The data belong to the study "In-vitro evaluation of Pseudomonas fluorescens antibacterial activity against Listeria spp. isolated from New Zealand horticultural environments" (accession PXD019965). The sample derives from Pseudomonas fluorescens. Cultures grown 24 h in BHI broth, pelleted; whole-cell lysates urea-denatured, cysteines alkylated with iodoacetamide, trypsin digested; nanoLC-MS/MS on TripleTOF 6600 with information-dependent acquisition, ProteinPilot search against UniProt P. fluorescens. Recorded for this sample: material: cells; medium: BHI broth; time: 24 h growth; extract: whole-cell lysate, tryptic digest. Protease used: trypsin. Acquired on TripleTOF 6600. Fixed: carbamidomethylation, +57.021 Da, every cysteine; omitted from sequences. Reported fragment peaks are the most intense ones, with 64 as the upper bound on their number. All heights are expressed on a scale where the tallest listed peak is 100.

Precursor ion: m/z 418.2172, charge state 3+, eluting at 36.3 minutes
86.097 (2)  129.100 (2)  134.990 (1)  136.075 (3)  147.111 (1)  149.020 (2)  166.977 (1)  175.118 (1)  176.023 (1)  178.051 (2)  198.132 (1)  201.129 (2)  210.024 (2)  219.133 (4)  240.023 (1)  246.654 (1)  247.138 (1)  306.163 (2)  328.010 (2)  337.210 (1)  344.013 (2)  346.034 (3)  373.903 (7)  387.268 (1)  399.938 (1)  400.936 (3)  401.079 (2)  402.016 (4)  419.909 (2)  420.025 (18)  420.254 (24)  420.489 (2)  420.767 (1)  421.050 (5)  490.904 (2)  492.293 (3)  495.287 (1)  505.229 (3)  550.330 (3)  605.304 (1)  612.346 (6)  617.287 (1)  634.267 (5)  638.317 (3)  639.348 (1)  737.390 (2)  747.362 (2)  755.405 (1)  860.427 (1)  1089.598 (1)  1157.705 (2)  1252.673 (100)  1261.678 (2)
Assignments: y1 +K (147.111), y5 (505.229), y6 +E (634.267), y7 +I (747.362), y8 +L (860.427), y10 +TK (1089.598), immonium L/I (86.097), immonium Y (136.075)
Proposed peptide: YTKLIEEDGGK
Match probability: 90%
Monoisotopic mass: 1251.6347 Da; Precursor mass error: -3.9 ppm; Species: Pseudomonas fluorescens; Neutral mass: 1251.630 Da; Stretches of unproven order: T2-K3, E7-G10